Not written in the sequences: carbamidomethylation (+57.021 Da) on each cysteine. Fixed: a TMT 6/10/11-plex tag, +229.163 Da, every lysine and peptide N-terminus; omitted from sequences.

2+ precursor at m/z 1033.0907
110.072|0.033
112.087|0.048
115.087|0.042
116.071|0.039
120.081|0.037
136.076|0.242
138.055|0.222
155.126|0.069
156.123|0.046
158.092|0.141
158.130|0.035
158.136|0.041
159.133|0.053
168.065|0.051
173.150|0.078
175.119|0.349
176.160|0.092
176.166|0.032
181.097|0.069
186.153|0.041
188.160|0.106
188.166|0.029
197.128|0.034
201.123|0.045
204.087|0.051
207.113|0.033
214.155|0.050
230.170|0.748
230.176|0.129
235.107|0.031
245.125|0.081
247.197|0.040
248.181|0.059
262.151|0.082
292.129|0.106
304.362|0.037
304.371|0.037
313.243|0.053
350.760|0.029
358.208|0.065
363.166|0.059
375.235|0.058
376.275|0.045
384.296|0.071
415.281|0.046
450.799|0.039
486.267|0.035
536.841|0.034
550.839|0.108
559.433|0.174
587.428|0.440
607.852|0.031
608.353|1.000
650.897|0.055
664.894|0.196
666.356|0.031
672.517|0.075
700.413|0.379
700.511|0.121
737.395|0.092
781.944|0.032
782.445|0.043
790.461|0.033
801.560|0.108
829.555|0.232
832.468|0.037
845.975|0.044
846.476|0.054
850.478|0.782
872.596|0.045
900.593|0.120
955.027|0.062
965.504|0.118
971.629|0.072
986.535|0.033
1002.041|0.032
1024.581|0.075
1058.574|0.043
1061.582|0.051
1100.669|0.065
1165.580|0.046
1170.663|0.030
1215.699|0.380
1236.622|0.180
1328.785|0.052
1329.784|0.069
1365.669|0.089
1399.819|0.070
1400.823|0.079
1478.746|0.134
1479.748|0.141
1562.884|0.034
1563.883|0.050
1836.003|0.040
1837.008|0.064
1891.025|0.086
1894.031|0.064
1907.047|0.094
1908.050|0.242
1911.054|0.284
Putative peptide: KLEAAEDIAYQLSR
Assignment confidence: very high
Modifications: only the fixed ones
Molecular formula: C86[13C]8H155N21[15N]2O28
Explained intensity: 71%
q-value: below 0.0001
From protein: Prohibitin 1 (PHB1, P35232)
Residues: 240-253
Taxon: Homo sapiens
Precursor neutral mass: 2064.167 Da
Residues whose order the peaks leave open: none
Annotation:
* 175.119 = y1
* 262.151 = y2
* 375.235 = y3
* 666.356 = y5
* 737.395 = y6
* 850.478 = y7
* 965.504 = y8
* 1165.580 = y10
* 1236.622 = y11
* 1365.669 = y12
* 1478.746 = y13
* 587.428 = b1
* 700.511 = b2
* 829.555 = b3
* 900.593 = b4
* 971.629 = b5
* 1100.669 = b6
* 1215.699 = b7
* 608.353 = b7^2
* 1328.785 = b8
* 664.894 = b8^2
* 1399.819 = b9
* 700.413 = b9^2
* 1562.884 = b10
* 781.944 = b10^2
* 845.975 = b11^2
* 158.092 = y1-17
* 245.125 = y2-17
* 358.208 = y3-17
* 486.267 = y4-17
* 832.468 = y7-18
* 559.433 = a1
* 672.517 = a2
* 801.560 = a3
* 872.596 = a4
* 1024.581 = precursor-17^2
* 201.123 = internal-LS
* 207.113 = internal-AY-28
* 235.107 = internal-AY
* 292.129 = internal-YQ
* 363.166 = internal-AYQ
* 112.087 = Imm-R-17
* 136.076 = Imm-Y
* 230.170 = whole tag
* 782.445 = b10^2 isotope
* 846.476 = b11^2 isotope
* 1329.784 = b8 isotope
* 1400.823 = b9 isotope
* 1479.748 = y13 isotope
* 1563.883 = b10 isotope

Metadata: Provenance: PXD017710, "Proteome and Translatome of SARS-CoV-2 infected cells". The sample comes from Homo sapiens. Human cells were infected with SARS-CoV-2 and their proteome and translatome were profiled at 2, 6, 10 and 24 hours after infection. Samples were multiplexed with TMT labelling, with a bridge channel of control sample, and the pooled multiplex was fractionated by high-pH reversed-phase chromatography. Conditions of this sample: run type: fraction series; material: cells; fraction: 4. Peptides were generated by digestion with trypsin. MS2 spectra: HCD, acquired on Q Exactive HF.